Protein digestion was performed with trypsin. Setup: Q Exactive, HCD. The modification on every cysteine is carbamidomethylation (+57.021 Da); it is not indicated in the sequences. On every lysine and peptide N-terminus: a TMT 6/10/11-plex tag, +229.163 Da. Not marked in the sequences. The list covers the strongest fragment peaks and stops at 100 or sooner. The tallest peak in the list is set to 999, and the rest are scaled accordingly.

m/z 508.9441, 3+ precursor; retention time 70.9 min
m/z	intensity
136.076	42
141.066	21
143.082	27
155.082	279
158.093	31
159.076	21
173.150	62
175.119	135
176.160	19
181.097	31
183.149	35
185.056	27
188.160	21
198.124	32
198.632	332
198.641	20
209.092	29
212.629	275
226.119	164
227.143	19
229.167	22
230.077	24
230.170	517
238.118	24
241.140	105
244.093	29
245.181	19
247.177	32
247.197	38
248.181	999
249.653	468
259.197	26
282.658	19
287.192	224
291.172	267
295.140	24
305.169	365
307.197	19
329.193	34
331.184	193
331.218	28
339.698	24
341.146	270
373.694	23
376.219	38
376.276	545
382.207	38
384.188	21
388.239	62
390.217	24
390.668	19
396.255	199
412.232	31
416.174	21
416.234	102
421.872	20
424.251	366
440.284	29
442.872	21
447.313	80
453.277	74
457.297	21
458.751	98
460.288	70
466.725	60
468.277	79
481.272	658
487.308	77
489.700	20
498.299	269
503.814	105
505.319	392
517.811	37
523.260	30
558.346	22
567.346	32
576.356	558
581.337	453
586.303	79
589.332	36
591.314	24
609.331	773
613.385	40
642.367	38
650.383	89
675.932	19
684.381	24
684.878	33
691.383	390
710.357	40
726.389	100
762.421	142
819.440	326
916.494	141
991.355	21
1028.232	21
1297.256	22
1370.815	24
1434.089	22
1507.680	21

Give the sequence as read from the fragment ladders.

Neutral precursor mass: 1523.810 Da, from m/z 508.9441 at charge 3+.

The y series goes from the C-terminus, and its starting value is water plus a proton (19.018):
y1 376.276: +357.258 = K(+229.16)
y2 505.319: +129.043 = E
y3 576.356: +71.037 = A
y4 691.383: +115.027 = D
y5 762.421: +71.038 = A
y6 819.440: +57.019 = G
y7 916.494: +97.054 = P
Between the last y ion and the whole peptide (MH+): 608.32 = residues left unassigned

With a proton (1.007) as the starting point, the b ladder from the N-terminus reads:
b1 287.192: +286.185 = G with the terminal +229.16
b2 424.251: +137.059 = H
b3 481.272: +57.021 = G
b4 609.331: +128.059 = Q

The assignment is GHGQPGADAEK, and calculation gives its mass as 1523.810 Da.

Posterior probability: 99%
Peak identities:
155.08	int(PG)
198.12	int(QP-CO)
212.63	b2²⁺
226.12	int(QP)
230.17	intact tag
241.14	b3²⁺
244.09	int(GAD)
259.20	a1
287.19	b1
305.17	b4²⁺
341.15	int(PGAD)
373.69	b6-NH3²⁺
376.28	y1
382.21	b6²⁺
396.26	a2
424.25	b2
453.28	a3
458.75	y7²⁺
466.73	b8-NH3²⁺
481.27	b3
487.31	y2-H2O
505.32	y2
558.35	y3-H2O
576.36	y3
581.34	a4
591.31	b4-H2O
609.33	b4
691.38	y4
762.42	y5
819.44	y6
916.49	y7